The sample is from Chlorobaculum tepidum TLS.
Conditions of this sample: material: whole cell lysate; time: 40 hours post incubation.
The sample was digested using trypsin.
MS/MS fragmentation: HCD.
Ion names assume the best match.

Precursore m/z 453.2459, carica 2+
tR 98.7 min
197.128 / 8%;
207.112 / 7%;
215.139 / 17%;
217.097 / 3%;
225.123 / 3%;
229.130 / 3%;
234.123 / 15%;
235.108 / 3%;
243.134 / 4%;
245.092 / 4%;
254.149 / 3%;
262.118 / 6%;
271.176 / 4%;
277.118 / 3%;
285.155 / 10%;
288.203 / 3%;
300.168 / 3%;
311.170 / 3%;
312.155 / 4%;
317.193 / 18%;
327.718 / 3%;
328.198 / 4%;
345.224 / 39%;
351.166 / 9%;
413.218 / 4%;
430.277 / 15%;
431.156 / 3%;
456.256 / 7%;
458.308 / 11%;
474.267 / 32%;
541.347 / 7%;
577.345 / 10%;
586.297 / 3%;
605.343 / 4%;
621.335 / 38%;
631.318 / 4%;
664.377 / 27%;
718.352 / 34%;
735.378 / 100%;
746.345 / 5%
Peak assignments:
- y(2)+ +LR, 288.203
- y(3)+ +G, 345.224
- y(4)+ +E, 474.267
- y(5)+ +F, 621.335
- y(5)++, 311.170
- y(6)+ +N, 735.378
- b(3)+ +GIN, 285.155
- y(2)-NH3+, 271.176
- y(3)-NH3+, 328.198
- y(4)-H2O+, 456.256
- y(6)-NH3+, 718.352
- int(NF-CO), 234.123
- int(NF), 262.118
- int(FE), 277.118
Call: GINFEGLR (prob. 0.99)
Theoretical neutral mass: 904.4767 Da
Share of listed intensity explained: 62%
Bonds covered: 5 of 7
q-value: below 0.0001
Protein: Imidazole glycerol phosphate synthase subunit HisF (hisF, Q8KCB0)
Position in protein: 20-27
Protein's organism: Chlorobaculum tepidum
Observed mass: 904.477 Da
Apparently also in the isolation window: ELSFIAAR/2 at m/z 453.76, with b(2)+ 243.134, y(3)+ 317.193, y(4)+ 430.277, y(5)+ 577.345, y(6)+ 664.377